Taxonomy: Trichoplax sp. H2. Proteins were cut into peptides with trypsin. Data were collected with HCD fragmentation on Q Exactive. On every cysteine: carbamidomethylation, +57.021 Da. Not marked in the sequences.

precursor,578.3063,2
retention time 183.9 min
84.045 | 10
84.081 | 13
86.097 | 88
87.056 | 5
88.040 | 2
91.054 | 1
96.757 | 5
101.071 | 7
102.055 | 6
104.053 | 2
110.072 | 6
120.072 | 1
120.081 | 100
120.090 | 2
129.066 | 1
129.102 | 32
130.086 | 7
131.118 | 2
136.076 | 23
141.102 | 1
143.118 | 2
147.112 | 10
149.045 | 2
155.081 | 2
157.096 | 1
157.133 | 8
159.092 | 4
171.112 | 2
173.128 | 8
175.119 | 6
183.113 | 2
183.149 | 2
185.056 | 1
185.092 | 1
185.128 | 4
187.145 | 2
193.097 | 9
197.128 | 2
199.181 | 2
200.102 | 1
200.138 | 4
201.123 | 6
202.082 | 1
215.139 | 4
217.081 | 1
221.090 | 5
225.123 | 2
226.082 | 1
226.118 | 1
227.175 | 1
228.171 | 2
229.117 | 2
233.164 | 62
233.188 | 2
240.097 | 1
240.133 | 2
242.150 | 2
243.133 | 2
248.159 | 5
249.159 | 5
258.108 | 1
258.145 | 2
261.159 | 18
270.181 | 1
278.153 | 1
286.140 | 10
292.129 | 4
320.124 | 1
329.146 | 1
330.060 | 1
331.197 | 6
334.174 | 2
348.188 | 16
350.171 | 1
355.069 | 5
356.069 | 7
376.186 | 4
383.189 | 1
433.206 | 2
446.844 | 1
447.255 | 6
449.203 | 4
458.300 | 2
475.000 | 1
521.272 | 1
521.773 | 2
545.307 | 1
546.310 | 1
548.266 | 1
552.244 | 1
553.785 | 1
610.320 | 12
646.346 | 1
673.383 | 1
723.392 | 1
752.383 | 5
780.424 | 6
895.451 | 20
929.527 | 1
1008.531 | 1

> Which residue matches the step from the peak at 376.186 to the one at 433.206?
With a residue mass of 57.021, glycine (G) matches the gap of 57.020.

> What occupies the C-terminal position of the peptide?
K, lysine.

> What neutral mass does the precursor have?
Subtract 1.00728 from the m/z and multiply the result by 2: 1154.598 Da.

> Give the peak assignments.
y1 +K (147.11), y3 +SN (348.19), y4 +V (447.26), y5 +Y (610.32), y6 +I (723.39), y7 +G (780.42), y9 +LD (1008.53), b2 +FL (261.16), b3 +D (376.19), b4 +G (433.21), b8 (895.45), y1-H2O (129.10), y1-NH3 (130.09), a2 (233.16), int GI-CO (143.12), int GI (171.11), int LD-CO (201.12), int SN (202.08), int LD (229.12), int LDG (286.14), int GIY (334.17), int YVS (350.17), int DGIY (449.20), Imm-K-NH3 (84.08), Imm-L/I (86.10), Imm-N (87.06), Imm-D (88.04), Imm-F (120.08), Imm-Y (136.08)

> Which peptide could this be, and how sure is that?
  FLDGIYVSNK, probability 99%

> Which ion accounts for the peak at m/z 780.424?
The annotation at m/z 780.424 is y7, which stands for the last 7 residues (GIYVSNK), charge 1+.

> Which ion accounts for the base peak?
m/z 120.081 is identified as Imm-F, representing the immonium ion of phenylalanine.